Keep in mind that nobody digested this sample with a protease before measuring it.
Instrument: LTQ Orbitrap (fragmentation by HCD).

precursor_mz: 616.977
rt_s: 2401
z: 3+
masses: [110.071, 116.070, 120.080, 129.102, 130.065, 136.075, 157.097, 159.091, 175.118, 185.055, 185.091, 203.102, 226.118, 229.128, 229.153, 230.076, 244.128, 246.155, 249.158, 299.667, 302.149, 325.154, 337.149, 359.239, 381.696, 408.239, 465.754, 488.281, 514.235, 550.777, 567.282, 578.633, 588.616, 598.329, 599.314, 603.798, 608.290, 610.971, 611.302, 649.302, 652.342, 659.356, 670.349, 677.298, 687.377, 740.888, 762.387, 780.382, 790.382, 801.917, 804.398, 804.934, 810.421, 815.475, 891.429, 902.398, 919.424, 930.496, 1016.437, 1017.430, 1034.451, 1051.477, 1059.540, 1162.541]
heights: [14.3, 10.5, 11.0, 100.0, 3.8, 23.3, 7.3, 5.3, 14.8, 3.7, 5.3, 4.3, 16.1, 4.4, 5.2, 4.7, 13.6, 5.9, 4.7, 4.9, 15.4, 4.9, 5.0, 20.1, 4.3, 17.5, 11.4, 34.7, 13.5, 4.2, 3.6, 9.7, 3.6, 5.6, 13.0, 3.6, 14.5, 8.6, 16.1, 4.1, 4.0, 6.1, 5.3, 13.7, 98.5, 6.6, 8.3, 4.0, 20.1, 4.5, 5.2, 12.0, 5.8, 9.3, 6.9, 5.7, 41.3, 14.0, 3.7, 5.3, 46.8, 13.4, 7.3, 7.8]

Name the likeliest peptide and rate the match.
  DNQRYLEDKAQELAR (high, 99%)

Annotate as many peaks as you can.
175.118 = y1, 246.155 = y2, 359.239 = y3, 488.281 = y4, 687.377 = y6, 815.475 = y7, 408.239 = y7++, 930.496 = y8, 465.754 = y8++, 1059.540 = y9, 810.421 = y13++, 578.633 = y14+++, 230.076 = b2, 514.235 = b4, 677.298 = b5, 790.382 = b6, 919.424 = b7, 1034.451 = b8, 1162.541 = b9, 229.128 = y2-NH3, 598.329 = y5-H2O, 599.314 = y5-NH3, 299.667 = y5-H2O++, 670.349 = y6-NH3, 801.917 = y13-NH3++, 902.398 = b7-NH3, 1016.437 = b8-H2O, 1017.430 = b8-NH3, 608.290 = b10-H2O++, 649.302 = a5, 762.387 = a6, 891.429 = a7, 610.971 = prec-H2O+++, 611.302 = prec-NH3+++, 244.128 = internal-DK, 136.075 = imm Y